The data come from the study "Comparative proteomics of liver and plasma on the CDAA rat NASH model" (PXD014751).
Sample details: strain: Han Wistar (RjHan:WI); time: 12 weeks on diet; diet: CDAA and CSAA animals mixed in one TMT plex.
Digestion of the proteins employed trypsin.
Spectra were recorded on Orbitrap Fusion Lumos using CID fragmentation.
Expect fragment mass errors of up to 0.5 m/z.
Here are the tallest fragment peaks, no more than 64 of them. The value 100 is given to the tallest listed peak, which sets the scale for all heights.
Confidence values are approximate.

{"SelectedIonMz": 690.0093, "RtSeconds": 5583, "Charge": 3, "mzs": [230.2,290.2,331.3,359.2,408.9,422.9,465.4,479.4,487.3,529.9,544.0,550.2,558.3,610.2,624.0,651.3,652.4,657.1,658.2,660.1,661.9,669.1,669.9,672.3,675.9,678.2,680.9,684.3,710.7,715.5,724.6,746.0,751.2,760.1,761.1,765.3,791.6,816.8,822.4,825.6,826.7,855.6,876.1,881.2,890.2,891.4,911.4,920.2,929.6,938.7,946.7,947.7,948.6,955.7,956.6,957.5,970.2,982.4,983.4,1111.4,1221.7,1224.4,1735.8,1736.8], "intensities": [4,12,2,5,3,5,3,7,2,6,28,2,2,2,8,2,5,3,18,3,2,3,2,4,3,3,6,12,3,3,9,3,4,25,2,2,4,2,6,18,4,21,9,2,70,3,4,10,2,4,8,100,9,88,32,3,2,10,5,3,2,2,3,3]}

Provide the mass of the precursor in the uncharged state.
The m/z less the proton mass (1.00728), all multiplied by 3, is 2067.006 Da.

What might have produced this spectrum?
1. (tmt)-EGAK(tmt)LEC(cam)GGSAMEDR - firm, 99%

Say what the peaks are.
947.7 (b14^2+) | 890.2 (b13^2+) | 544.0 (b6^2+) | 760.1 (b11^2+) | 855.6 (y14^2+) | 825.6 (b12^2+) | 684.3 (precursor-H2O^3+) | 290.2 (y2) | 982.4 (y9) | 724.6 (b10^2+) | 624.0 (b7^2+) | 479.4 (b5^2+) | 680.9 (b9^2+) | 822.4 (y8) | 359.2 (b1) | 652.4 (b8^2+) | 983.4 (y9 isotope) | 422.9 (b4^2+) | 791.6 (y12^2+) | 715.5 (b10-H2O^2+) | 1111.4 (y10) | 1224.4 (y11) | 487.3 (b3) | 765.3 (y7) | 550.2 (y4) | 331.3 (a1)